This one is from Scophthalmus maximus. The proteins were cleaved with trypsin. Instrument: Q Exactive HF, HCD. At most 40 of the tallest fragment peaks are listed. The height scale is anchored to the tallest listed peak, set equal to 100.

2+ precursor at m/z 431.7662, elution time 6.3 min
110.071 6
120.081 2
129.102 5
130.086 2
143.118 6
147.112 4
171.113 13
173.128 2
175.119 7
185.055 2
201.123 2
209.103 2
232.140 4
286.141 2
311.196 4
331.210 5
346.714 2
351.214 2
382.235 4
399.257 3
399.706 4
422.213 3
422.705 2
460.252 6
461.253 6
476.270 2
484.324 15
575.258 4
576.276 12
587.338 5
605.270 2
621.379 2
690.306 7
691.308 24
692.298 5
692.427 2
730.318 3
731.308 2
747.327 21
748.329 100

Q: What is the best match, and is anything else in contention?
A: VAAHPVLR
Confidence in the match: very high, 99%

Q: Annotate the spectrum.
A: 175.12 -> y(1) | 484.32 -> y(4) | 621.38 -> y(5) | 311.20 -> y(5)++ | 692.43 -> y(6) | 346.71 -> y(6)++ | 382.24 -> y(7)++ | 171.11 -> b(2) | 143.12 -> a(2) | 110.07 -> H immonium
Probably co-isolated: IGDDEVGR, charge 2, m/z 430.71; its peaks: 232.14 -> y(2) | 286.14 -> b(3) | 331.21 -> y(3) | 460.25 -> y(4) | 690.31 -> y(6) | 747.33 -> y(7)